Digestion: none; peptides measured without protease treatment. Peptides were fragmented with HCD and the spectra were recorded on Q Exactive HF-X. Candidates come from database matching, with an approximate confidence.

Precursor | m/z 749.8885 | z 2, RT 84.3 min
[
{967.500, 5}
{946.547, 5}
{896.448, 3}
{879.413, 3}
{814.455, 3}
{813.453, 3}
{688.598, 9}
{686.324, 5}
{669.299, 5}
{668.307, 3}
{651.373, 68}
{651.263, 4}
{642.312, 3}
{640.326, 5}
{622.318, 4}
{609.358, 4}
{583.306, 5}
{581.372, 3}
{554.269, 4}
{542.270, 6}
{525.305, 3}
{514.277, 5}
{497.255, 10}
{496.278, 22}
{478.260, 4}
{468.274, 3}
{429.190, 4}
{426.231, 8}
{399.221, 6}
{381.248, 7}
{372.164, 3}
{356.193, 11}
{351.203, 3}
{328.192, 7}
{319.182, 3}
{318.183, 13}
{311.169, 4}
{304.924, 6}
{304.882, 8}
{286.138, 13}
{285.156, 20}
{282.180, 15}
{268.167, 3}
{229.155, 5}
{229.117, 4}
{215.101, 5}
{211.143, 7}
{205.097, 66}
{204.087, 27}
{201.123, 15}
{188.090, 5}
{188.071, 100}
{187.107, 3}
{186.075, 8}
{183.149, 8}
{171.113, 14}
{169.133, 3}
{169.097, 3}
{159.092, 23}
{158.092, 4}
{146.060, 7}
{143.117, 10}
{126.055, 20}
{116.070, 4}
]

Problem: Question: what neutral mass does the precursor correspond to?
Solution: 1497.762 Da, i.e. (m/z − 1.00728) × 2.

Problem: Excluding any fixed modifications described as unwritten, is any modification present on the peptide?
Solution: No, none to report.

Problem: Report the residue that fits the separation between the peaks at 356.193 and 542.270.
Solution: The gap equals 186.077 and corresponds to tryptophan (W), which has a residue mass of 186.079.

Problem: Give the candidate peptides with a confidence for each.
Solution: GLNAWGSPLAVDLW, probability 0.99

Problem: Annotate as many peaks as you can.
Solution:
a(2): 143.12
Imm-W: 159.09
b(2): 171.11
y(1): 205.10
int. PLA: 282.18
b(3): 285.16
int. AVD: 286.14
y(2): 318.18
b(4): 356.19
int. NAW: 372.16
int. PLAV: 381.25
int. LAVD: 399.22
int. NAWG: 429.19
int. PLAVD: 496.28
a(5): 514.28
b(5): 542.27
int. PLAVDL: 609.36
b(7)-H2O: 668.31
b(7)-NH3: 669.30
b(7): 686.32
y(7): 813.45
y(7) isotope: 814.46
b(10): 967.50

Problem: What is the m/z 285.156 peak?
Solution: The signal at m/z 285.156 corresponds to b(3), namely the first 3 residues (GLN), charge 1+.

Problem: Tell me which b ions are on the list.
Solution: b2, b3, b4, b5, b7 and b10.

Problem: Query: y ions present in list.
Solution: y1, y2 and y7.